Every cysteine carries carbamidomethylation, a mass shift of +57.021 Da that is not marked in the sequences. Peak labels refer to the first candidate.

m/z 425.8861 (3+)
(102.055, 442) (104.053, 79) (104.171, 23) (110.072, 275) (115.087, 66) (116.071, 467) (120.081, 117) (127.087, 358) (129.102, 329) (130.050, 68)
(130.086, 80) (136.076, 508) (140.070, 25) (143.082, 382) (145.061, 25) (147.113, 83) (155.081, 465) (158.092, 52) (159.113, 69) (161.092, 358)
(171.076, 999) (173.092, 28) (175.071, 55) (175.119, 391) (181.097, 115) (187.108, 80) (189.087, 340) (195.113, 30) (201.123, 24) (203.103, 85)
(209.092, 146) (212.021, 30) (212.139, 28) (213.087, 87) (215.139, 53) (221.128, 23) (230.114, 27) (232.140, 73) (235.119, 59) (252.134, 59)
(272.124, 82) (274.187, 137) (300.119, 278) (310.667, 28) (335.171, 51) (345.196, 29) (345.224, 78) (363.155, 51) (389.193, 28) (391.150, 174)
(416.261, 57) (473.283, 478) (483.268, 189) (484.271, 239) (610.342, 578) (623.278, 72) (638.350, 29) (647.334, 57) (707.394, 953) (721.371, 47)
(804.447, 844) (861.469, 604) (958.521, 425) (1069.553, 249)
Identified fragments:
  171.08 b2-H2O
  707.39 y7
  804.45 y8
  861.47 y9
  610.34 y6
  473.28 y5
  155.08 internal PG
  102.06 Imm-E
  958.52 y10
  175.12 y1
  143.08 internal AA
  161.09 a2
  127.09 internal PG-CO
  189.09 b2
  300.12 b3-H2O
  110.07 Imm-H
  1069.55 y11-H2O
  274.19 y2
  345.22 y3
  115.09 internal AA-CO
  235.12 internal PH
  252.13 internal PGP
  416.26 y4
  158.09 y1-NH3
  195.11 internal PP
  389.19 internal GPPH
ID: STEPGPPHGAAVR
Confidence in the match: secure, 99%
Could also be: none found
Formula: C54H86N18O18 | Calculated mass: 1274.6367 Da | Matched intensity: 70% | Bonds covered: 11 of 12 | Protein match: Alanine--tRNA ligase, mitochondrial (Aars2, Q14CH7) | Location: 26-38 | Organism: Mus musculus | Neutral mass: 1274.636 Da | Peptide ends: one end was not made by the enzyme | Order taken from the database: S1-T2

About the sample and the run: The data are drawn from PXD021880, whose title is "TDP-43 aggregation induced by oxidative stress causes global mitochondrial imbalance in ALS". Sample origin: Mus musculus. Proteolysis was carried out with trypsin. Source instrument: Q Exactive HF. Fragment m/z values are singly charged equivalents where a charge could be assigned, and as recorded otherwise.